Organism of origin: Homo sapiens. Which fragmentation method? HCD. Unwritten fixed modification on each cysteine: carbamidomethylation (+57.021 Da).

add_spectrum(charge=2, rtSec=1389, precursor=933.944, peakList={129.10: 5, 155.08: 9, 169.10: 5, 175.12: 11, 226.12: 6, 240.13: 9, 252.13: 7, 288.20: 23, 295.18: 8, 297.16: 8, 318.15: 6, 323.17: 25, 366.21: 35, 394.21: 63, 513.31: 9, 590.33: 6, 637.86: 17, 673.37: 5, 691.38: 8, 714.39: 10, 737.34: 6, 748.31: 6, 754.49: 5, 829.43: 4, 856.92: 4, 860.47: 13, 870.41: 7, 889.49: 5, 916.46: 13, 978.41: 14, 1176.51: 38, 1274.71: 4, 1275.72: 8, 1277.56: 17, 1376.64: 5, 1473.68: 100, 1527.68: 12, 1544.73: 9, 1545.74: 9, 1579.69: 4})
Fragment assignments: y1 = 175.12, y2 = 288.20, y8 = 978.41, y10 = 1176.51, y11 = 1277.56, y12 = 1376.64, y13 = 1473.68, y13^2+ = 737.34, y14 = 1544.73, y16^2+ = 856.92, b2 = 155.08, b3 = 252.13, b4 = 323.17, b5 = 394.21, b7 = 590.33, b8 = 691.38, b10 = 889.49, b16 = 1579.69, y14-17 = 1527.68, b8-18 = 673.37, a4 = 295.18, a5 = 366.21, PA internal = 169.10, GPA internal = 226.12, PAA internal = 240.13, GPAA internal = 297.16, y14 M+1 = 1545.74
Proposed sequence: PGPAAPVTPTPGCCTDLR - 99%
PTMs: only the fixed ones
Molecular formula: C78H127N23O26S2
Calculated mass: 1865.8764 Da
Intensity explained: 81%
Protein: Ras association domain-containing protein 7 (RASSF7, Q02833)
Location: 139-156
Protein's organism: Homo sapiens
Measured neutral mass: 1865.873 Da